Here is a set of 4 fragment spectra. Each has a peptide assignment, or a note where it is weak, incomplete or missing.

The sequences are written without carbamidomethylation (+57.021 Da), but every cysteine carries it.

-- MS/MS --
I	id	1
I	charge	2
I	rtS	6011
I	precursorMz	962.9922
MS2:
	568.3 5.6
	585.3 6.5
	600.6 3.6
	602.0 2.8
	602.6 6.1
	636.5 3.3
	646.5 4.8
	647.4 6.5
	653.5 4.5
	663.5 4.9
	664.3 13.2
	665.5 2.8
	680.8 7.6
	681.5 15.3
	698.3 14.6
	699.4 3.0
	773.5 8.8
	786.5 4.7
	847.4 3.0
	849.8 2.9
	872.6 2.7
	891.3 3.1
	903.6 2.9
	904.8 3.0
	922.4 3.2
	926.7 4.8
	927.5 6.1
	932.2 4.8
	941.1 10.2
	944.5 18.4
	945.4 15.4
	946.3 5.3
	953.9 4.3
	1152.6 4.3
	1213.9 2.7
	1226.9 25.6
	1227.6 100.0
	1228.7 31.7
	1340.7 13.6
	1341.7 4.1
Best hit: INNNEIPEEVSSFWLK(+6.02) (0.85)
Mods: a heavy SILAC label on K16; Elemental formula: C81[13C]6H131N21O28; Theoretical neutral mass: 1923.9674 Da
Ion assignments:
b5-NH3: 568.3
b5: 585.3
b6: 698.3
b6 iso1: 699.4
y6: 773.5
y7: 872.6
b10: 1152.6
y10: 1227.6
y10 iso1: 1228.7
y11: 1340.7
y11 iso1: 1341.7

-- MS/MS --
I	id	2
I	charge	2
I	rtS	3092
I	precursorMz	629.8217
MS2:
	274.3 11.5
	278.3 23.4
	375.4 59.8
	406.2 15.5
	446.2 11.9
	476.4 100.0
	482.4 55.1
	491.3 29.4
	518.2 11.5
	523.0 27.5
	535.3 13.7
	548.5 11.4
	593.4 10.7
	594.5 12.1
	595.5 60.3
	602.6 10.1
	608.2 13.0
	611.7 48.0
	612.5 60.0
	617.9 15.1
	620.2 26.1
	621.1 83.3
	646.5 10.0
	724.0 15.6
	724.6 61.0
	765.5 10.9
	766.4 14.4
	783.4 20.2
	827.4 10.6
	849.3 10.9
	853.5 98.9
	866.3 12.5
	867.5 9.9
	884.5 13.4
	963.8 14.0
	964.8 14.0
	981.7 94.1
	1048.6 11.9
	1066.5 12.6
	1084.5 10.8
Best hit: YNQEELTTVR(+6.02) (0.99)
Mods: a heavy SILAC label on R10; Elemental formula: C47[13C]6H85N15O20; Theoretical neutral mass: 1257.6297 Da
Ion assignments:
b2: 278.3
b3: 406.2
y4: 482.4
y8(2+): 491.3
b4-NH3: 518.2
b4: 535.3
y9(2+): 548.5
y5: 595.5
precursor-H2O(2+): 621.1
y6: 724.6
y7: 853.5
y8: 981.7

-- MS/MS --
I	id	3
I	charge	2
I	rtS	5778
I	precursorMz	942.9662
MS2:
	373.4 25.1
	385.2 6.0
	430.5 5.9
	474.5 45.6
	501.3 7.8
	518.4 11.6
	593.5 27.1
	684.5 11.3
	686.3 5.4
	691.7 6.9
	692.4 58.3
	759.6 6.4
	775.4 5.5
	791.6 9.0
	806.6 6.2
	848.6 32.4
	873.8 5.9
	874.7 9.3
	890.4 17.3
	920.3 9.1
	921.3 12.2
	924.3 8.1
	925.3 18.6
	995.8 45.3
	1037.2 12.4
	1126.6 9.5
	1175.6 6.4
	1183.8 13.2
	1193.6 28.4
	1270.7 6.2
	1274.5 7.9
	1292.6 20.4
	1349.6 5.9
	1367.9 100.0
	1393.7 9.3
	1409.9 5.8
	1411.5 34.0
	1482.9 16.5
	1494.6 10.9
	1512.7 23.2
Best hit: WSEDPSGMFGVVLTPTR(+6.02) (0.99)
Mods: a heavy SILAC label on R17; Elemental formula: C78[13C]6H127N21O26S; Theoretical neutral mass: 1883.9183 Da
Ion assignments:
b3-H2O: 385.2
b4-NH3: 501.3
b4: 518.4
y5: 593.5
y13(2+) or b6-H2O: 684.5
y6: 692.4
b7: 759.6
y7: 791.6
y15(2+): 806.6
y8: 848.6
b8: 890.4
y9: 995.8
b9: 1037.2
y10: 1126.6
b11-H2O: 1175.6
y11: 1183.8
b11: 1193.6
y12: 1270.7
b12-H2O: 1274.5
b12: 1292.6
y13: 1367.9
y14: 1482.9

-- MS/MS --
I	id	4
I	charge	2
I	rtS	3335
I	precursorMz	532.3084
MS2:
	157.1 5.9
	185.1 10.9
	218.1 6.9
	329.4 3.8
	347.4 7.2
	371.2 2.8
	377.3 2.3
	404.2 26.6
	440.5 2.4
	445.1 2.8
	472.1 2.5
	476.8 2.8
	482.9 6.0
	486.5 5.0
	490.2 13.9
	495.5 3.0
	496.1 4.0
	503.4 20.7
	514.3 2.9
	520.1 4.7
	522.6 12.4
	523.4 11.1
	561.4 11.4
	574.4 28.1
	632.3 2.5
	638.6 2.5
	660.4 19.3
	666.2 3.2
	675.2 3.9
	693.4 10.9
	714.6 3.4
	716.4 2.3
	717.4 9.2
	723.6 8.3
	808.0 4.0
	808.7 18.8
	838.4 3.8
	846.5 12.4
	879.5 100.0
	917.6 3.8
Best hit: no peptide assigned

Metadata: Origin (species): Saccharomyces cerevisiae. The study looks for older proteins that are asymmetrically kept by budding yeast mother cells during division. Cells were synchronized in G1 with alpha-factor mating pheromone, then grown through one cycle while newly made proteins were labelled with a stable isotope amino acid. Mother and daughter cells were then separated and analysed in three datasets, each split into fractions. Digestion: trypsin. Mass spectrometer used: LTQ Orbitrap. Fragment m/z values are accurate only to about 0.5.